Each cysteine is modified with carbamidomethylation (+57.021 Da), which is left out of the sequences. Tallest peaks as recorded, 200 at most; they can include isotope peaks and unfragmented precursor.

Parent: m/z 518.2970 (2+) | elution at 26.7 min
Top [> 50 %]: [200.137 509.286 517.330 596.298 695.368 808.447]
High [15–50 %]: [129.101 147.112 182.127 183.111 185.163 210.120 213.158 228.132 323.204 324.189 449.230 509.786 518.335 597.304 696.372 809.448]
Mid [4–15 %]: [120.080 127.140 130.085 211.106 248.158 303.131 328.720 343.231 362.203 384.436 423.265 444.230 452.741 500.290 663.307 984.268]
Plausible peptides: {"QVIVFSNTK": 0.99}
Molecular formula: C47H78N12O14 | Monoisotopic mass: 1034.5760 Da | Precursor mass error: +3.3 ppm | Intensity explained: 73% | Bond coverage: 7 of 8 | Residues whose order the peaks leave open: Q1-V2
Annotation: 147.112: y1; 248.158: y2; 362.203: y3; 449.230: y4; 596.298: y5; 695.368: y6; 808.447: y7; 228.132: b2; 129.101: y1-H2O; 130.085: y1-NH3; 210.120: b2-H2O; 211.106: b2-NH3; 323.204: b3-H2O; 324.189: b3-NH3; 200.137: a2; 509.286: prec-H2O++; 185.163: internal VI-CO; 213.158: internal VI; 120.080: imm. F; 509.786: prec-H2O++ isotope; 597.304: y5 isotope; 696.372: y6 isotope; 809.448: y7 isotope

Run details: The digest was prepared with trypsin. These are HCD spectra acquired on Orbitrap Exploris 480.